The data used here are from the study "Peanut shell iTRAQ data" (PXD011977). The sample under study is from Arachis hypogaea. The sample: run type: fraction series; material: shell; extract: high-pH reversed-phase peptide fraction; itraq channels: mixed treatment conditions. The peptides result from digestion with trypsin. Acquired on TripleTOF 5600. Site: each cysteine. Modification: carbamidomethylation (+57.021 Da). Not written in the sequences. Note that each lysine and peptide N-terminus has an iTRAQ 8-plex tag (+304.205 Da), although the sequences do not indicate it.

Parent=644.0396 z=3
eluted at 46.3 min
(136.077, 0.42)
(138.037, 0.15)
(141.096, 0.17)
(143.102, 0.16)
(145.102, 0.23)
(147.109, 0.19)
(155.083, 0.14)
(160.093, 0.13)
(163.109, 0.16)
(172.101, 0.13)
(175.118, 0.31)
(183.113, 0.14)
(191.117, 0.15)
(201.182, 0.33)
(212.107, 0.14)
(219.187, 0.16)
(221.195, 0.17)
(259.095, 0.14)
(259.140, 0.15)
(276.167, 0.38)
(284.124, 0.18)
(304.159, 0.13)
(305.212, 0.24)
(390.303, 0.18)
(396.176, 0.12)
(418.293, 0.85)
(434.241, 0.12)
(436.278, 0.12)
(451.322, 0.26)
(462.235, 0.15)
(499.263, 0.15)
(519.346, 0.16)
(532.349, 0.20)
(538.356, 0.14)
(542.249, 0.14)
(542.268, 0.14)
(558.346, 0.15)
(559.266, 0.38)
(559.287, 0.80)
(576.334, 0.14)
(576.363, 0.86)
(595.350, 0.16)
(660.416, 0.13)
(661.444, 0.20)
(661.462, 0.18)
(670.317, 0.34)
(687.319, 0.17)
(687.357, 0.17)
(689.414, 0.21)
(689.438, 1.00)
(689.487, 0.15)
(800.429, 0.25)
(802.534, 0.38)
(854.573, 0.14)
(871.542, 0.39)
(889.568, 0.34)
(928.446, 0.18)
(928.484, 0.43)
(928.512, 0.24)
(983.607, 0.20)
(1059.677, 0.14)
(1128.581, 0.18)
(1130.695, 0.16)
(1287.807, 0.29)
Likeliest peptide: LTGILSLGALQPGETR, 0.99
Modifications: only the fixed ones
Monoisotopic mass: 1929.1202 Da
Error: -12.0 ppm
Bonds covered: 13 of 15
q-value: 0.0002
Neutral mass: 1929.097 Da
Peak labels: b4 689.438 | b3 576.363 | b1 418.293 | y5 559.287 | y9 928.484 | b6-H2O 871.542 | b5 802.534 | y2 276.167 | b6 889.568 | y6-NH3 670.317 | y1 175.118 | y7 800.429 | cleaved tag 305.212 | y11 1128.581 | internal PGE 284.124 | a1 390.303 | b2 519.346 | b9 1130.695 | y2-NH3 259.140 | b3-H2O 558.346 | y4 462.235 | b8 1059.677 | y5-NH3 542.249 | internal PG 155.083